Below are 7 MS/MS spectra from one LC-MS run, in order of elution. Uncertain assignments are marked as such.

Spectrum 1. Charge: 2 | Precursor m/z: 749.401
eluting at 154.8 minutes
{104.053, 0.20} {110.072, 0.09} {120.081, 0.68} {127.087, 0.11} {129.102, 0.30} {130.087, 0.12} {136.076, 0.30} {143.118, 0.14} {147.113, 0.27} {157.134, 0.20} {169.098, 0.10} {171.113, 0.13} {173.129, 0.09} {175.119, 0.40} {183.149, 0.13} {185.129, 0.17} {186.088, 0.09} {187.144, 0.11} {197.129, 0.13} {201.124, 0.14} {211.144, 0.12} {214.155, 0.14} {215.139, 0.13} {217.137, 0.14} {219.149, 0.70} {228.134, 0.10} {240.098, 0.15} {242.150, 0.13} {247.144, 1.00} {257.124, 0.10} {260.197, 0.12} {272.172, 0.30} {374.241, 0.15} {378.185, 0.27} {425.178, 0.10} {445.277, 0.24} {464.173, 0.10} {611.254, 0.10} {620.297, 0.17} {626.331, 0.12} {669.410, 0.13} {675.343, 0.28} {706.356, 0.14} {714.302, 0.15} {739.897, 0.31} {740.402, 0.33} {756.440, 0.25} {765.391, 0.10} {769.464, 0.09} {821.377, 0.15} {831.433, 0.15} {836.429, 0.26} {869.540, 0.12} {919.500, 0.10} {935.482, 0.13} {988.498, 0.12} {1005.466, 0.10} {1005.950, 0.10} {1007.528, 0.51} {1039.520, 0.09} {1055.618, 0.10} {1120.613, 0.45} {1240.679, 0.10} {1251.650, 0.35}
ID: QQGQWLSGPILNR selected as M+1, moderate
Assigned peaks:
{104.053, 0.20}[unknown] {110.072, 0.09}[unknown] {120.081, 0.68}[unknown] {127.087, 0.11}[unknown] {129.102, 0.30}[unknown] {130.087, 0.12}[unknown] {136.076, 0.30}[unknown] {143.118, 0.14}[unknown] {147.113, 0.27}[unknown] {157.134, 0.20}[unknown] {169.098, 0.10}[unknown] {171.113, 0.13}[unknown] {173.129, 0.09}[unknown] {175.119, 0.40}[y1] {183.149, 0.13}[unknown] {185.129, 0.17}[unknown] {186.088, 0.09}[unknown] {187.144, 0.11}[unknown] {197.129, 0.13}[unknown] {201.124, 0.14}[unknown] {211.144, 0.12}[unknown] {214.155, 0.14}[unknown] {215.139, 0.13}[unknown] {217.137, 0.14}[unknown] {219.149, 0.70}[unknown] {228.134, 0.10}[unknown] {240.098, 0.15}[b2-NH3] {242.150, 0.13}[unknown] {247.144, 1.00}[unknown] {257.124, 0.10}[b2] {260.197, 0.12}[unknown] {272.172, 0.30}[unknown] {374.241, 0.15}[unknown] {378.185, 0.27}[unknown] {425.178, 0.10}[b4-NH3] {445.277, 0.24}[unknown] {464.173, 0.10}[unknown] {611.254, 0.10}[b5-NH3] {620.297, 0.17}[unknown] {626.331, 0.12}[unknown] {669.410, 0.13}[y6] {675.343, 0.28}[unknown] {706.356, 0.14}[unknown] {714.302, 0.15}[unknown] {739.897, 0.31}[precursor-H2O(2+)] {740.402, 0.33}[precursor-NH3(2+)] {756.440, 0.25}[y7] {765.391, 0.10}[unknown] {769.464, 0.09}[unknown] {821.377, 0.15}[unknown] {831.433, 0.15}[unknown] {836.429, 0.26}[unknown] {869.540, 0.12}[unknown] {919.500, 0.10}[unknown] {935.482, 0.13}[unknown] {988.498, 0.12}[unknown] {1005.466, 0.10}[unknown] {1005.950, 0.10}[unknown] {1007.528, 0.51}[unknown] {1039.520, 0.09}[unknown] {1055.618, 0.10}[y9] {1120.613, 0.45}[unknown] {1240.679, 0.10}[y11] {1251.650, 0.35}[unknown]

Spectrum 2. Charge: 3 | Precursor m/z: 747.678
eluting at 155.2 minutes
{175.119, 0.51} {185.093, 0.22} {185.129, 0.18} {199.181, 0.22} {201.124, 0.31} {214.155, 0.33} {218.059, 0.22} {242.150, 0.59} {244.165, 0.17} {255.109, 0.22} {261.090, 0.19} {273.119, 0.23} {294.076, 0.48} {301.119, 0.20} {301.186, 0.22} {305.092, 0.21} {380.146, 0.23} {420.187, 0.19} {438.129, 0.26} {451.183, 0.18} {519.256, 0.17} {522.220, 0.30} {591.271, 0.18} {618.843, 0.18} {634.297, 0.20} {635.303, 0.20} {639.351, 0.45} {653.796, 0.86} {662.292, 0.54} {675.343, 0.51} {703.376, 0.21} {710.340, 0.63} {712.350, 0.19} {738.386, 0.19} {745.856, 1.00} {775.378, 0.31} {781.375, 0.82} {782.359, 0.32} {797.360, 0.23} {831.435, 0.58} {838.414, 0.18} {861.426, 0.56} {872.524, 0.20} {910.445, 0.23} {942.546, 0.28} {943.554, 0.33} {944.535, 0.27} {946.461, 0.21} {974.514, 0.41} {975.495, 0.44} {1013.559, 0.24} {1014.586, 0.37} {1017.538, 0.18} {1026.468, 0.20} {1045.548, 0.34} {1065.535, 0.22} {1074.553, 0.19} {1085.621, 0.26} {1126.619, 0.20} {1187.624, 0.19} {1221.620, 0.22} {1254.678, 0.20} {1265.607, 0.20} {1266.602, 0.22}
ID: IAHSAASHGVMEDLAALQSGC(cam)D selected as M+1, strong
Calculated monoisotopic mass: 2238.9998 Da
Assigned peaks:
{175.119, 0.51}[unknown] {185.093, 0.22}[unknown] {185.129, 0.18}[b2] {199.181, 0.22}[unknown] {201.124, 0.31}[unknown] {214.155, 0.33}[unknown] {218.059, 0.22}[unknown] {242.150, 0.59}[unknown] {244.165, 0.17}[unknown] {255.109, 0.22}[int. QSG-H2O] {261.090, 0.19}[unknown] {273.119, 0.23}[int. QSG] {294.076, 0.48}[y2] {301.119, 0.20}[unknown] {301.186, 0.22}[unknown] {305.092, 0.21}[int. SGC(cam)] {380.146, 0.23}[unknown] {420.187, 0.19}[unknown] {438.129, 0.26}[y4] {451.183, 0.18}[unknown] {519.256, 0.17}[unknown] {522.220, 0.30}[unknown] {591.271, 0.18}[unknown] {618.843, 0.18}[unknown] {634.297, 0.20}[unknown] {635.303, 0.20}[unknown] {639.351, 0.45}[unknown] {653.796, 0.86}[b13(2+)] {662.292, 0.54}[unknown] {675.343, 0.51}[unknown] {703.376, 0.21}[unknown] {710.340, 0.63}[b14(2+)] {712.350, 0.19}[unknown] {738.386, 0.19}[unknown] {745.856, 1.00}[b15(2+)] {775.378, 0.31}[b8] {781.375, 0.82}[b16(2+)] {782.359, 0.32}[unknown] {797.360, 0.23}[unknown] {831.435, 0.58}[unknown] {838.414, 0.18}[unknown] {861.426, 0.56}[unknown] {872.524, 0.20}[unknown] {910.445, 0.23}[unknown] {942.546, 0.28}[unknown] {943.554, 0.33}[unknown] {944.535, 0.27}[unknown] {946.461, 0.21}[unknown] {974.514, 0.41}[unknown] {975.495, 0.44}[unknown] {1013.559, 0.24}[unknown] {1014.586, 0.37}[unknown] {1017.538, 0.18}[unknown] {1026.468, 0.20}[unknown] {1045.548, 0.34}[unknown] {1065.535, 0.22}[unknown] {1074.553, 0.19}[unknown] {1085.621, 0.26}[unknown] {1126.619, 0.20}[unknown] {1187.624, 0.19}[unknown] {1221.620, 0.22}[unknown] {1254.678, 0.20}[unknown] {1265.607, 0.20}[unknown] {1266.602, 0.22}[unknown]

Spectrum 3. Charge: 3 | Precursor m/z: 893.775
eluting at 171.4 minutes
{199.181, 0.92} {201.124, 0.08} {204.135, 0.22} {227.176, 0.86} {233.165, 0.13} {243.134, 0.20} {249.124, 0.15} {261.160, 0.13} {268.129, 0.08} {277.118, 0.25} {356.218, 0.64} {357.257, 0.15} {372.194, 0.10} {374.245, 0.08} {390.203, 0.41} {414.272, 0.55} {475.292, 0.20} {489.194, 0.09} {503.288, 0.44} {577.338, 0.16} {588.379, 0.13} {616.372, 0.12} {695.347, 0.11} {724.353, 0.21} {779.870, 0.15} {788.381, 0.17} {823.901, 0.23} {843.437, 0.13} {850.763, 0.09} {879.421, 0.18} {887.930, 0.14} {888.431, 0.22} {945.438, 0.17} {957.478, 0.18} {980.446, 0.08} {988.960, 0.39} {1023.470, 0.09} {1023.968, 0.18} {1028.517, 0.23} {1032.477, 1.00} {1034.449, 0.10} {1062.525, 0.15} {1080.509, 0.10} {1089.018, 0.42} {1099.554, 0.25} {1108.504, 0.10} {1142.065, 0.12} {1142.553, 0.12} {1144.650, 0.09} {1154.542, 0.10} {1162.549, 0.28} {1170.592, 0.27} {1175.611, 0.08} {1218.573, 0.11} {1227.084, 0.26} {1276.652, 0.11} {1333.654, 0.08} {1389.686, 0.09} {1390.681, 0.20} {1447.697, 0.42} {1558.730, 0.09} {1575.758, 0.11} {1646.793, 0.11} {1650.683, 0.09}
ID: unassigned

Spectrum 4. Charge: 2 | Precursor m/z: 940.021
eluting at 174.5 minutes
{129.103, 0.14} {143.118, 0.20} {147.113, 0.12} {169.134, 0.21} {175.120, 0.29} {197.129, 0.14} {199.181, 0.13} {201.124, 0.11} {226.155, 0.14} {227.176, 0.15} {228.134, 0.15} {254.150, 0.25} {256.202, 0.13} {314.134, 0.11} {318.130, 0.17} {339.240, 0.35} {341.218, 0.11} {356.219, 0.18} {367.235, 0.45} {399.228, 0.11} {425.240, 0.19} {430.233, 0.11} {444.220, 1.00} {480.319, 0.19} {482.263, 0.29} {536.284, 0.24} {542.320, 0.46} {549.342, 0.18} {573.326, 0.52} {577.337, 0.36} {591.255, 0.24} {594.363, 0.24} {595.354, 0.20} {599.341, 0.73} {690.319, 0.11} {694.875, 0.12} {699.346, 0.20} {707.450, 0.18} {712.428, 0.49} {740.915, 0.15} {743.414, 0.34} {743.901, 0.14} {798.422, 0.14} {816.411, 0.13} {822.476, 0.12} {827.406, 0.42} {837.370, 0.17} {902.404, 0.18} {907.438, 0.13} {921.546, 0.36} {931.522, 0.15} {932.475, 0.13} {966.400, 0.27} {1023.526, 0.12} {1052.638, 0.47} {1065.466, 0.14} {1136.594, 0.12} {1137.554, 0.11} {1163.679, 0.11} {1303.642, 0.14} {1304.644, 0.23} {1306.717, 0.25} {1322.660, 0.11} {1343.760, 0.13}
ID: ILD(cam)HYQPVLGLPDTLK, weak or (cam)-ILDHYQPVLGLPDTLK, very weak
Assigned peaks, taking the likeliest candidate:
{129.103, 0.14}[y1-H2O] {143.118, 0.20}[unknown] {147.113, 0.12}[y1] {169.134, 0.21}[unknown] {175.120, 0.29}[unknown] {197.129, 0.14}[unknown] {199.181, 0.13}[a2] {201.124, 0.11}[unknown] {226.155, 0.14}[unknown] {227.176, 0.15}[b2] {228.134, 0.15}[unknown] {254.150, 0.25}[unknown] {256.202, 0.13}[unknown] {314.134, 0.11}[int. PDT] {318.130, 0.17}[unknown] {339.240, 0.35}[unknown] {341.218, 0.11}[unknown] {356.219, 0.18}[unknown] {367.235, 0.45}[int. PVLG] {399.228, 0.11}[b3] {425.240, 0.19}[unknown] {430.233, 0.11}[unknown] {444.220, 1.00}[unknown] {480.319, 0.19}[int. PVLGL] {482.263, 0.29}[unknown] {536.284, 0.24}[b4] {542.320, 0.46}[unknown] {549.342, 0.18}[unknown] {573.326, 0.52}[y5] {577.337, 0.36}[unknown] {591.255, 0.24}[unknown] {594.363, 0.24}[unknown] {595.354, 0.20}[unknown] {599.341, 0.73}[unknown] {690.319, 0.11}[unknown] {694.875, 0.12}[unknown] {699.346, 0.20}[b5] {707.450, 0.18}[unknown] {712.428, 0.49}[unknown] {740.915, 0.15}[y13(2+)] {743.414, 0.34}[unknown] {743.901, 0.14}[unknown] {798.422, 0.14}[unknown] {816.411, 0.13}[unknown] {822.476, 0.12}[unknown] {827.406, 0.42}[b6] {837.370, 0.17}[unknown] {902.404, 0.18}[unknown] {907.438, 0.13}[b7-NH3] {921.546, 0.36}[unknown] {931.522, 0.15}[unknown] {932.475, 0.13}[unknown] {966.400, 0.27}[unknown] {1023.526, 0.12}[b8] {1052.638, 0.47}[y10] {1065.466, 0.14}[unknown] {1136.594, 0.12}[unknown] {1137.554, 0.11}[unknown] {1163.679, 0.11}[y11-NH3] {1303.642, 0.14}[unknown] {1304.644, 0.23}[unknown] {1306.717, 0.25}[b11] {1322.660, 0.11}[unknown] {1343.760, 0.13}[y12]

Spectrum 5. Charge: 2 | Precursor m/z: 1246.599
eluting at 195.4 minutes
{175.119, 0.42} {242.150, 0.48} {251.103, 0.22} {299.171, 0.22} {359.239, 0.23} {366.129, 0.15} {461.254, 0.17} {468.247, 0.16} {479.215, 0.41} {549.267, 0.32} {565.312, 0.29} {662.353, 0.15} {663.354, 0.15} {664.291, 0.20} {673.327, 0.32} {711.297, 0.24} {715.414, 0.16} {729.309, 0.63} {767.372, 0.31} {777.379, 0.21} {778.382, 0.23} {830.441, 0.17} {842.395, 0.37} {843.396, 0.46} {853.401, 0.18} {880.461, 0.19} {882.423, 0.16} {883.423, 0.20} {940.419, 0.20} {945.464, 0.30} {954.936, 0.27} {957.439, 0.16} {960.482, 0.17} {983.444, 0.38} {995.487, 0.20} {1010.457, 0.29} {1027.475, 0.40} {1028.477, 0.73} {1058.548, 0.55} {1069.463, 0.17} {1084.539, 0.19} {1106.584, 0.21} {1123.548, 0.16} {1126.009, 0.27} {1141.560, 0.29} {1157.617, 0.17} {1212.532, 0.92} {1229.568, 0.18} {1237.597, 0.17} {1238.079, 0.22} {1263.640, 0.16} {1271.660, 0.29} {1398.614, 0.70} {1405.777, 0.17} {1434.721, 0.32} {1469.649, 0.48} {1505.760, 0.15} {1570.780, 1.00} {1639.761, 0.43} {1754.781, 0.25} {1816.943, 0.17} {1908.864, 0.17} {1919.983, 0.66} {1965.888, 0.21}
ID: IQLGDGPGN(deam)GLAWGC(cam)DLSDQYVR, strong
Calculated monoisotopic mass: 2491.1438 Da
Assigned peaks:
{175.119, 0.42}[y1] {242.150, 0.48}[b2] {251.103, 0.22}[unknown] {299.171, 0.22}[int. QLG] {359.239, 0.23}[unknown] {366.129, 0.15}[unknown] {461.254, 0.17}[unknown] {468.247, 0.16}[unknown] {479.215, 0.41}[unknown] {549.267, 0.32}[unknown] {565.312, 0.29}[y4] {662.353, 0.15}[unknown] {663.354, 0.15}[b7-H2O] {664.291, 0.20}[unknown] {673.327, 0.32}[unknown] {711.297, 0.24}[unknown] {715.414, 0.16}[unknown] {729.309, 0.63}[unknown] {767.372, 0.31}[y6] {777.379, 0.21}[unknown] {778.382, 0.23}[unknown] {830.441, 0.17}[unknown] {842.395, 0.37}[unknown] {843.396, 0.46}[unknown] {853.401, 0.18}[b9] {880.461, 0.19}[y7] {882.423, 0.16}[unknown] {883.423, 0.20}[unknown] {940.419, 0.20}[unknown] {945.464, 0.30}[unknown] {954.936, 0.27}[y17(2+)] {957.439, 0.16}[unknown] {960.482, 0.17}[unknown] {983.444, 0.38}[y18(2+)] {995.487, 0.20}[y8] {1010.457, 0.29}[unknown] {1027.475, 0.40}[unknown] {1028.477, 0.73}[unknown] {1058.548, 0.55}[unknown] {1069.463, 0.17}[y20(2+)] {1084.539, 0.19}[unknown] {1106.584, 0.21}[unknown] {1123.548, 0.16}[unknown] {1126.009, 0.27}[y21(2+)] {1141.560, 0.29}[unknown] {1157.617, 0.17}[unknown] {1212.532, 0.92}[y10] {1229.568, 0.18}[unknown] {1237.597, 0.17}[unknown] {1238.079, 0.22}[precursor-NH3(2+)] {1263.640, 0.16}[unknown] {1271.660, 0.29}[unknown] {1398.614, 0.70}[y11] {1405.777, 0.17}[unknown] {1434.721, 0.32}[unknown] {1469.649, 0.48}[y12] {1505.760, 0.15}[unknown] {1570.780, 1.00}[unknown] {1639.761, 0.43}[y14] {1754.781, 0.25}[y15] {1816.943, 0.17}[unknown] {1908.864, 0.17}[y17] {1919.983, 0.66}[unknown] {1965.888, 0.21}[y18]

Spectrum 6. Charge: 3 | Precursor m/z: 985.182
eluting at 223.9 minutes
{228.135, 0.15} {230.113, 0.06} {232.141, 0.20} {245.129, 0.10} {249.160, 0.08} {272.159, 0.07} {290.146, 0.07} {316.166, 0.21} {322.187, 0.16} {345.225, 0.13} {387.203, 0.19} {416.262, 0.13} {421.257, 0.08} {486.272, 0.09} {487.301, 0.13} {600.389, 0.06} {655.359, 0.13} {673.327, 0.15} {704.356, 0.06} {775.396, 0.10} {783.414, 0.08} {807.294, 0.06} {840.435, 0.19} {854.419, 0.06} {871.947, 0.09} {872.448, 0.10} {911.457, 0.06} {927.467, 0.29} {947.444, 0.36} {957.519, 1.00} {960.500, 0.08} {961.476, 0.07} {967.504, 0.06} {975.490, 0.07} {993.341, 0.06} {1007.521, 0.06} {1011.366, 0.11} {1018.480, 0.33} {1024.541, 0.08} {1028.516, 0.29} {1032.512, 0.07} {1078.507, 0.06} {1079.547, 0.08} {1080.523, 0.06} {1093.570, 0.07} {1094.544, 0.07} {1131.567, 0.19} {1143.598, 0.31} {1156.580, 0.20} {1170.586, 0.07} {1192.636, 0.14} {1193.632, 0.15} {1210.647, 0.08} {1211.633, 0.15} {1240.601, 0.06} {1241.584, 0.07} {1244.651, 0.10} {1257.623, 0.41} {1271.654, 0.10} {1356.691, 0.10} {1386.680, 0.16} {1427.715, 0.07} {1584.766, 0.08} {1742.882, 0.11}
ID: VQINAQQELSVPFAAVTQTSGQSFVFR selected as M+1, very strong
Calculated monoisotopic mass: 2951.5141 Da
Assigned peaks:
{228.135, 0.15}[b2] {230.113, 0.06}[unknown] {232.141, 0.20}[unknown] {245.129, 0.10}[unknown] {249.160, 0.08}[unknown] {272.159, 0.07}[int. AVT] {290.146, 0.07}[unknown] {316.166, 0.21}[int. PFA] {322.187, 0.16}[y2] {345.225, 0.13}[unknown] {387.203, 0.19}[int. PFAA] {416.262, 0.13}[unknown] {421.257, 0.08}[y3] {486.272, 0.09}[int. PFAAV] {487.301, 0.13}[unknown] {600.389, 0.06}[unknown] {655.359, 0.13}[y5] {673.327, 0.15}[unknown] {704.356, 0.06}[unknown] {775.396, 0.10}[unknown] {783.414, 0.08}[y6] {807.294, 0.06}[unknown] {840.435, 0.19}[y7] {854.419, 0.06}[unknown] {871.947, 0.09}[y16(2+)] {872.448, 0.10}[y16(2+) M+1] {911.457, 0.06}[b8] {927.467, 0.29}[y8] {947.444, 0.36}[unknown] {957.519, 1.00}[unknown] {960.500, 0.08}[unknown] {961.476, 0.07}[unknown] {967.504, 0.06}[unknown] {975.490, 0.07}[unknown] {993.341, 0.06}[unknown] {1007.521, 0.06}[b9-NH3] {1011.366, 0.11}[unknown] {1018.480, 0.33}[unknown] {1024.541, 0.08}[b9] {1028.516, 0.29}[y9] {1032.512, 0.07}[unknown] {1078.507, 0.06}[unknown] {1079.547, 0.08}[unknown] {1080.523, 0.06}[unknown] {1093.570, 0.07}[b10-H2O] {1094.544, 0.07}[b10-NH3] {1131.567, 0.19}[unknown] {1143.598, 0.31}[unknown] {1156.580, 0.20}[y10] {1170.586, 0.07}[unknown] {1192.636, 0.14}[b11-H2O] {1193.632, 0.15}[b11-H2O M+1] {1210.647, 0.08}[b11] {1211.633, 0.15}[unknown] {1240.601, 0.06}[y11-NH3] {1241.584, 0.07}[unknown] {1244.651, 0.10}[unknown] {1257.623, 0.41}[y11] {1271.654, 0.10}[unknown] {1356.691, 0.10}[y12] {1386.680, 0.16}[unknown] {1427.715, 0.07}[y13] {1584.766, 0.08}[unknown] {1742.882, 0.11}[y16]

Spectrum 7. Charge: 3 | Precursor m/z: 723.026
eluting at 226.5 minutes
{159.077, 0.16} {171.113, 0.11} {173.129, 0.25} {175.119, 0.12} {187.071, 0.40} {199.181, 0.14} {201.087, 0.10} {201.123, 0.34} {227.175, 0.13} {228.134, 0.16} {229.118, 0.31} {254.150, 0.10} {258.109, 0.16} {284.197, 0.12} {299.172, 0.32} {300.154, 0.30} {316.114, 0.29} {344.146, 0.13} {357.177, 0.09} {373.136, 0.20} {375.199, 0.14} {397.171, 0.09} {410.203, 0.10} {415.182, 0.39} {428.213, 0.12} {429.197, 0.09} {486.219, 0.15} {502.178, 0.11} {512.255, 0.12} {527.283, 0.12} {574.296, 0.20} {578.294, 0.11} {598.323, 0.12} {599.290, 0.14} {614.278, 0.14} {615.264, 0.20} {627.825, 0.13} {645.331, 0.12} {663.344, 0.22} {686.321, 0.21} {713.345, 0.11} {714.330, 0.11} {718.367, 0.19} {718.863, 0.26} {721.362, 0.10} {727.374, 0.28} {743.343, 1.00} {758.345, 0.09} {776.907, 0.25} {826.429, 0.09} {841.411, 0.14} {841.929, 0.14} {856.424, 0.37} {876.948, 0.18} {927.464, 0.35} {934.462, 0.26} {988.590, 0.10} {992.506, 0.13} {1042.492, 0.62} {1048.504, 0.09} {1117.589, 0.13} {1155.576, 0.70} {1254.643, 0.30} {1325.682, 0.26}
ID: ADIDAEVQAVIDAIGSSHGGGK(cam), very weak or ADIDAEVQAVIDAIGSSH(cam)GGGK, very weak
Assigned peaks, taking the likeliest candidate:
{159.077, 0.16}[a2] {171.113, 0.11}[int. AV] {173.129, 0.25}[unknown] {175.119, 0.12}[unknown] {187.071, 0.40}[b2] {199.181, 0.14}[unknown] {201.087, 0.10}[int. AE] {201.123, 0.34}[int. DI-CO] {227.175, 0.13}[unknown] {228.134, 0.16}[int. VQ] {229.118, 0.31}[int. DI] {254.150, 0.10}[unknown] {258.109, 0.16}[unknown] {284.197, 0.12}[int. AVI] {299.172, 0.32}[int. VQA] {300.154, 0.30}[b3] {316.114, 0.29}[int. DAE] {344.146, 0.13}[int. DID] {357.177, 0.09}[int. EVQ] {373.136, 0.20}[unknown] {375.199, 0.14}[y4] {397.171, 0.09}[b4-H2O] {410.203, 0.10}[unknown] {415.182, 0.39}[b4] {428.213, 0.12}[int. AEVQ] {429.197, 0.09}[int. IDAE] {486.219, 0.15}[b5] {502.178, 0.11}[unknown] {512.255, 0.12}[y5] {527.283, 0.12}[unknown] {574.296, 0.20}[unknown] {578.294, 0.11}[y12(2+)] {598.323, 0.12}[unknown] {599.290, 0.14}[y6] {614.278, 0.14}[unknown] {615.264, 0.20}[b6] {627.825, 0.13}[y13(2+)] {645.331, 0.12}[unknown] {663.344, 0.22}[y14(2+)] {686.321, 0.21}[y7] {713.345, 0.11}[unknown] {714.330, 0.11}[b7] {718.367, 0.19}[y15-H2O(2+)] {718.863, 0.26}[y15-NH3(2+)] {721.362, 0.10}[unknown] {727.374, 0.28}[y15(2+)] {743.343, 1.00}[y8] {758.345, 0.09}[unknown] {776.907, 0.25}[y16(2+)] {826.429, 0.09}[unknown] {841.411, 0.14}[unknown] {841.929, 0.14}[unknown] {856.424, 0.37}[y9] {876.948, 0.18}[y18(2+)] {927.464, 0.35}[y10] {934.462, 0.26}[y19(2+)] {988.590, 0.10}[unknown] {992.506, 0.13}[unknown] {1042.492, 0.62}[y11] {1048.504, 0.09}[unknown] {1117.589, 0.13}[unknown] {1155.576, 0.70}[y12] {1254.643, 0.30}[y13] {1325.682, 0.26}[y14]

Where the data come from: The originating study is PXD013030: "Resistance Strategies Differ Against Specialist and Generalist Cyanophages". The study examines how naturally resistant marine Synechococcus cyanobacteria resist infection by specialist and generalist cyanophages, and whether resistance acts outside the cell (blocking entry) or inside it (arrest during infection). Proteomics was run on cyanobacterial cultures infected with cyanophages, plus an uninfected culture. Sample details: organism: Synechococcus; treatment: cyanophage infection. Cleavage enzyme: trypsin. Mass spectrometer Q Exactive, fragmentation HCD.